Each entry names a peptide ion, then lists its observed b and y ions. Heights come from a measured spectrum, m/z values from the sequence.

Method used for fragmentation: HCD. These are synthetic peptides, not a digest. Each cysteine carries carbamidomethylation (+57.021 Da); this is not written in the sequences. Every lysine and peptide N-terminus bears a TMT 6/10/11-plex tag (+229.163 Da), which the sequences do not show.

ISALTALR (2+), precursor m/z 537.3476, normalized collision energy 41
<pre>
> <peak mz="175.1190" i="100"/> [y1]
> <peak mz="288.2030" i="7"/> [y2]
> <peak mz="343.2543" i="25"/> [b1]
> <peak mz="359.2401" i="7"/> [y3]
> <peak mz="430.2863" i="21"/> [b2]
> <peak mz="460.2878" i="7"/> [y4]
> <peak mz="501.3234" i="58"/> [b3]
> <peak mz="573.3719" i="6"/> [y5]
> <peak mz="614.4075" i="51"/> [b4]
> <peak mz="644.4090" i="10"/> [y6]
> <peak mz="715.4551" i="52"/> [b5]
> <peak mz="731.4410" i="50"/> [y7]
> <peak mz="786.4922" i="31"/> [b6]
</pre>

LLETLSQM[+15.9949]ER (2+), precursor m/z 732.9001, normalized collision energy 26
<pre>
> <peak mz="175.1190" i="57"/> [y1]
> <peak mz="343.2543" i="100"/> [b1]
> <peak mz="456.3383" i="57"/> [b2]
> <peak mz="585.3809" i="57"/> [b3]
> <peak mz="666.2875" i="14"/> [y5]
> <peak mz="686.4286" i="29"/> [b4]
> <peak mz="799.5127" i="43"/> [b5]
> <peak mz="880.4193" i="29"/> [y7]
> <peak mz="886.5447" i="29"/> [b6]
> <peak mz="1009.4619" i="29"/> [y8]
> <peak mz="1014.6033" i="29"/> [b7]
> <peak mz="1122.5459" i="57"/> [y9]
> <peak mz="1290.6813" i="29"/> [b9]
</pre>

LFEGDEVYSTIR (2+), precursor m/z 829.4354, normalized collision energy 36
<pre>
> <peak mz="175.1190" i="100"/> [y1]
> <peak mz="288.2030" i="12"/> [y2]
> <peak mz="343.2543" i="80"/> [b1]
> <peak mz="389.2507" i="6"/> [y3]
> <peak mz="476.2827" i="12"/> [y4]
> <peak mz="490.3227" i="34"/> [b2]
> <peak mz="619.3653" i="28"/> [b3]
> <peak mz="639.3461" i="8"/> [y5]
> <peak mz="676.3867" i="4"/> [b4]
> <peak mz="738.4145" i="22"/> [y6]
> <peak mz="791.4137" i="46"/> [b5]
> <peak mz="867.4570" i="47"/> [y7]
> <peak mz="920.4563" i="51"/> [b6]
> <peak mz="982.4840" i="3"/> [y8]
> <peak mz="1019.5247" i="34"/> [b7]
> <peak mz="1039.5055" i="22"/> [y9]
> <peak mz="1168.5481" i="12"/> [y10]
> <peak mz="1182.5880" i="7"/> [b8]
> <peak mz="1315.6165" i="16"/> [y11]
> <peak mz="1483.7518" i="4"/> [b11]
</pre>

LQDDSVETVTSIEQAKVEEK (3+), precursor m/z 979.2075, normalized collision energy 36
<pre>
> <peak mz="343.2543" i="45"/> [b1]
> <peak mz="376.2757" i="100"/> [y1]
> <peak mz="471.3128" i="9"/> [b2]
> <peak mz="505.3183" i="36"/> [y2]
> <peak mz="545.8472" i="18"/> [y5^2]
> <peak mz="581.3658" i="18"/> [y6^2]
> <peak mz="586.3398" i="64"/> [b3]
> <peak mz="634.3609" i="36"/> [y3]
> <peak mz="645.3951" i="36"/> [y7^2]
> <peak mz="701.3668" i="82"/> [b4]
> <peak mz="709.9164" i="36"/> [y8^2]
> <peak mz="733.4293" i="27"/> [y4]
> <peak mz="788.3987" i="27"/> [b5]
> <peak mz="809.9744" i="18"/> [y10^2]
> <peak mz="860.4983" i="36"/> [y11^2]
> <peak mz="887.4672" i="36"/> [b6]
> <peak mz="960.5563" i="27"/> [y13^2]
> <peak mz="1016.5098" i="36"/> [b7]
> <peak mz="1025.0776" i="18"/> [y14^2]
> <peak mz="1090.6873" i="27"/> [y5]
> <peak mz="1102.0966" i="36"/> [b16^2]
> <peak mz="1117.5575" i="27"/> [b8]
> <peak mz="1118.1278" i="36"/> [y16^2]
> <peak mz="1151.6307" i="18"/> [b17^2]
> <peak mz="1161.7244" i="27"/> [y6]
> <peak mz="1175.6414" i="27"/> [y17^2]
> <peak mz="1216.6259" i="36"/> [b9]
> <peak mz="1280.6733" i="9"/> [b19^2]
> <peak mz="1297.1841" i="18"/> [y19^2]
> <peak mz="1418.8256" i="18"/> [y8]
> <peak mz="1618.9417" i="18"/> [y10]
</pre>

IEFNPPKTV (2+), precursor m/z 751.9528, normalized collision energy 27
<pre>
> <peak mz="343.2543" i="39"/> [b1]
> <peak mz="385.7523" i="3"/> [y5^2]
> <peak mz="472.2969" i="42"/> [b2]
> <peak mz="576.3918" i="2"/> [y3]
> <peak mz="619.3653" i="26"/> [b3]
> <peak mz="642.8895" i="33"/> [b7^2]
> <peak mz="673.4446" i="11"/> [y4]
> <peak mz="693.4133" i="36"/> [b8^2]
> <peak mz="733.4082" i="83"/> [b4]
> <peak mz="770.4974" i="100"/> [y5]
> <peak mz="830.4610" i="5"/> [b5]
> <peak mz="884.5403" i="22"/> [y6]
> <peak mz="1031.6086" i="18"/> [y7]
> <peak mz="1160.6512" i="18"/> [y8]
</pre>

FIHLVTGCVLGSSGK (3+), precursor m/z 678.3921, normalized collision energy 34
<pre>
> <peak mz="314.1944" i="72"/> [b3^2]
> <peak mz="370.7365" i="64"/> [b4^2]
> <peak mz="376.2757" i="13"/> [y1]
> <peak mz="377.2386" i="9"/> [b1]
> <peak mz="420.2707" i="33"/> [b5^2]
> <peak mz="433.2972" i="25"/> [y2]
> <peak mz="470.7945" i="14"/> [b6^2]
> <peak mz="490.3227" i="36"/> [b2]
> <peak mz="499.3052" i="25"/> [b7^2]
> <peak mz="520.3292" i="28"/> [y3]
> <peak mz="579.3206" i="27"/> [b8^2]
> <peak mz="607.3613" i="27"/> [y4]
> <peak mz="627.3816" i="63"/> [b3]
> <peak mz="628.8548" i="5"/> [b9^2]
> <peak mz="664.3827" i="100"/> [y5]
> <peak mz="685.3968" i="1"/> [b10^2]
> <peak mz="740.4656" i="30"/> [b4]
> <peak mz="777.4668" i="53"/> [y6]
> <peak mz="839.5341" i="20"/> [b5]
> <peak mz="876.5352" i="9"/> [y7]
> <peak mz="940.5817" i="4"/> [b6]
> <peak mz="997.6032" i="5"/> [b7]
> <peak mz="1036.5658" i="3"/> [y8]
> <peak mz="1093.5873" i="6"/> [y9]
> <peak mz="1157.6339" i="3"/> [b8]
> <peak mz="1194.6350" i="7"/> [y10]
> <peak mz="1256.7023" i="1"/> [b9]
> <peak mz="1293.7034" i="1"/> [y11]
</pre>

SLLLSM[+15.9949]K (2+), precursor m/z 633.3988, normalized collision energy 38
<pre>
> <peak mz="317.2022" i="63"/> [b1]
> <peak mz="376.2757" i="43"/> [y1]
> <peak mz="430.2863" i="77"/> [b2]
> <peak mz="523.3112" i="7"/> [y2]
> <peak mz="543.3704" i="100"/> [b3]
> <peak mz="610.3431" i="14"/> [y3]
> <peak mz="656.4544" i="61"/> [b4]
> <peak mz="723.4272" i="11"/> [y4]
> <peak mz="743.4865" i="30"/> [b5]
> <peak mz="836.5113" i="5"/> [y5]
> <peak mz="949.5953" i="2"/> [y6]
</pre>

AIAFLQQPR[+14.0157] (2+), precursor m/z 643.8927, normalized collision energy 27
<pre>
> <peak mz="189.1346" i="20"/> [y1]
> <peak mz="286.1874" i="27"/> [y2]
> <peak mz="301.2073" i="100"/> [b1]
> <peak mz="414.2459" i="7"/> [y3]
> <peak mz="414.2914" i="67"/> [b2]
> <peak mz="485.3285" i="48"/> [b3]
> <peak mz="542.3045" i="20"/> [y4]
> <peak mz="632.3969" i="61"/> [b4]
> <peak mz="655.3886" i="20"/> [y5]
> <peak mz="745.4810" i="52"/> [b5]
> <peak mz="802.4570" i="39"/> [y6]
> <peak mz="873.4941" i="89"/> [y7]
> <peak mz="986.5782" i="63"/> [y8]
> <peak mz="1001.5981" i="57"/> [b7]
</pre>

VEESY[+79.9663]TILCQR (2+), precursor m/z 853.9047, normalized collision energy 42
<pre>
> <peak mz="175.1190" i="100"/> [y1]
> <peak mz="303.1775" i="32"/> [y2]
> <peak mz="329.2386" i="92"/> [b1]
> <peak mz="458.2812" i="70"/> [b2]
> <peak mz="463.2082" i="43"/> [y3]
> <peak mz="576.2922" i="32"/> [y4]
> <peak mz="587.3238" i="48"/> [b3]
> <peak mz="674.3558" i="45"/> [b4]
> <peak mz="689.3763" i="12"/> [y5]
> <peak mz="790.4240" i="10"/> [y6]
> <peak mz="917.3855" i="16"/> [b5]
> <peak mz="1018.4332" i="25"/> [b6]
> <peak mz="1120.4857" i="8"/> [y8]
> <peak mz="1131.5172" i="10"/> [b7]
> <peak mz="1244.6013" i="4"/> [b8]
> <peak mz="1532.6906" i="6"/> [b10]
</pre>

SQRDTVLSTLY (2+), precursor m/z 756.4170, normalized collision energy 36
<pre>
> <peak mz="182.0812" i="32"/> [y1]
> <peak mz="295.1652" i="36"/> [y2]
> <peak mz="317.2022" i="10"/> [b1]
> <peak mz="409.2219" i="25"/> [b5^2]
> <peak mz="445.2608" i="26"/> [b2]
> <peak mz="458.7561" i="34"/> [b6^2]
> <peak mz="515.2982" i="59"/> [b7^2]
> <peak mz="558.8141" i="97"/> [b8^2]
> <peak mz="596.3290" i="16"/> [y5]
> <peak mz="609.3380" i="100"/> [b9^2]
> <peak mz="665.8801" i="41"/> [b10^2]
> <peak mz="716.3889" i="20"/> [b4]
> <peak mz="817.4365" i="16"/> [b5]
> <peak mz="916.5049" i="30"/> [b6]
> <peak mz="1029.5890" i="29"/> [b7]
> <peak mz="1116.6211" i="29"/> [b8]
> <peak mz="1195.6317" i="6"/> [y10]
> <peak mz="1217.6687" i="30"/> [b9]
</pre>

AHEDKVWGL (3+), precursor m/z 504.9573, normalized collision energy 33
<pre>
> <peak mz="132.1019" i="4"/> [y1]
> <peak mz="189.1234" i="8"/> [y2]
> <peak mz="219.6367" i="5"/> [b2^2]
> <peak mz="284.1581" i="5"/> [b3^2]
> <peak mz="301.2073" i="4"/> [b1]
> <peak mz="341.6715" i="22"/> [b4^2]
> <peak mz="375.2027" i="9"/> [y3]
> <peak mz="438.2662" i="11"/> [b2]
> <peak mz="520.3005" i="55"/> [b5^2]
> <peak mz="567.3088" i="2"/> [b3]
> <peak mz="569.8347" i="100"/> [b6^2]
> <peak mz="662.8743" i="9"/> [b7^2]
> <peak mz="682.3358" i="7"/> [b4]
> <peak mz="691.3851" i="9"/> [b8^2]
> <peak mz="831.5290" i="2"/> [y5]
> <peak mz="946.5559" i="2"/> [y6]
</pre>